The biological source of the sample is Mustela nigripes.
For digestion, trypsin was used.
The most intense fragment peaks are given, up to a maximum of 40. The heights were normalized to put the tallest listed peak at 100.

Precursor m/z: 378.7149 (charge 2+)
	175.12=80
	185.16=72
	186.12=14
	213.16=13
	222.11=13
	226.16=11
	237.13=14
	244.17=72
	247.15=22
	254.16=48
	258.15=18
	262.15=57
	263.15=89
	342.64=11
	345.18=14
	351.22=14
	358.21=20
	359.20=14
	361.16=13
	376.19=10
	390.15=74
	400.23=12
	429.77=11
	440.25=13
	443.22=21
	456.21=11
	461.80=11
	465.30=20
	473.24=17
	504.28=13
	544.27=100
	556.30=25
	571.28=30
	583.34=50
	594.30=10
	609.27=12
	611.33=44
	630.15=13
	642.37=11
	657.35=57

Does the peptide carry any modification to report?
Nope.

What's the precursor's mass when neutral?
755.415 Da, the result of (m/z minus 1.00728) times 2.

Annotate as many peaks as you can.
ion	m/z
y2	244.17
y3	358.21
y4	473.24
y5	544.27
y6	657.35
b2	213.16
y4-NH3	456.21
a2	185.16

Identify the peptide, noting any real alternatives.
VLADNPK
Probability: 0.99

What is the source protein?
Enoyl-CoA delta isomerase 1, mitochondrial (ECI1, A0A8U0MQ41, Mustela putorius), residues 165 to 171; number of other genes with the same peptide: 1.

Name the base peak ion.
m/z 544.27 is assigned as y5, that is, the last 5 residues (ADNPK), charge 1+.